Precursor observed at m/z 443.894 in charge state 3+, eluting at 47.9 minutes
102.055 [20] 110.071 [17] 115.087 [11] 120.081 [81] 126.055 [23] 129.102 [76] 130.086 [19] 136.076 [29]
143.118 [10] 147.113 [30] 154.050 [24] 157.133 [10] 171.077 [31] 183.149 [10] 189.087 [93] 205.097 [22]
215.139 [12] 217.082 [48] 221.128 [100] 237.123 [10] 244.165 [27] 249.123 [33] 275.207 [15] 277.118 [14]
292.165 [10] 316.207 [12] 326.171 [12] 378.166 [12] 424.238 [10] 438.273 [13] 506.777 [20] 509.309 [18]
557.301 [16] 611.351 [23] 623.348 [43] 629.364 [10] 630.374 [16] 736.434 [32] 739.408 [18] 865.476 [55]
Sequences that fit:
* SETFEINAYKK (almost certain)
Modifications: none
Elemental formula: C60H92N14O20
Matched intensity: 72%
Protein: 3-isopropylmalate dehydratase small subunit (leuD, A0A414L7V0)
Position in protein: 158-168
Measured neutral mass: 1328.660 Da
Residues whose order the peaks leave open: S1-E2
Annotated peaks: 147.113 -> y1 | 275.207 -> y2 | 438.273 -> y3 | 509.309 -> y4 | 623.348 -> y5 | 736.434 -> y6 | 865.476 -> y7 | 506.777 -> y8^2 | 557.301 -> y9^2 | 217.082 -> b2 | 129.102 -> y1-H2O | 130.086 -> y1-NH3 | 424.238 -> y7-H2O^2 | 189.087 -> a2 | 221.128 -> internal-TF-CO | 249.123 -> internal-TF | 277.118 -> internal-FE | 292.165 -> internal-YK | 378.166 -> internal-ETF | 102.055 -> immonium E | 120.081 -> immonium F | 136.076 -> immonium Y

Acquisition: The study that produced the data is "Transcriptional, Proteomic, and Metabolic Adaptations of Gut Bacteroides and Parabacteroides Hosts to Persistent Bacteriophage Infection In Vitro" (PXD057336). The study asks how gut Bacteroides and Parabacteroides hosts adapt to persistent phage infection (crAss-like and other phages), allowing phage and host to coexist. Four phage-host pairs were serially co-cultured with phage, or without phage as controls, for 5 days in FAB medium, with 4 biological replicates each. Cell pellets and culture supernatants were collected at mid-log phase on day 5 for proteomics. Digest: trypsin. The instrument in this experiment was Orbitrap Exploris 480; ions were fragmented by HCD.